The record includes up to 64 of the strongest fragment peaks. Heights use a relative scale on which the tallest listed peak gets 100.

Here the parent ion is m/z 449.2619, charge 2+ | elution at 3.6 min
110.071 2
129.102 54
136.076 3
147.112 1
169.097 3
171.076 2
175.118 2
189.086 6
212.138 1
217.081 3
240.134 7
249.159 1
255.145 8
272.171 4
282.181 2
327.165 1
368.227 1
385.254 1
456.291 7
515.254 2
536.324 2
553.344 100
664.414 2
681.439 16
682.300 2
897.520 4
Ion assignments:
175.118	y1
272.171	y2
385.254	y3
456.291	y4
553.344	y5
681.439	y6
217.081	b2
255.145	y2-NH3
368.227	y3-NH3
664.414	y6-NH3
327.165	b3-H2O
189.086	a2
169.097	internal PA
282.181	internal PAL
Candidate: SEKPALPR
Match confidence: 0.99
Modifications: none
Elemental formula: C39H68N12O12
Intensity explained: 66%
Order taken from the database: S1-E2

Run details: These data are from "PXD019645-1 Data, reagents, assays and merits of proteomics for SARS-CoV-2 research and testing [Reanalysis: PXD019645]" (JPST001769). Proteolysis was carried out with trypsin. The measurements were made on Orbitrap Fusion Lumos.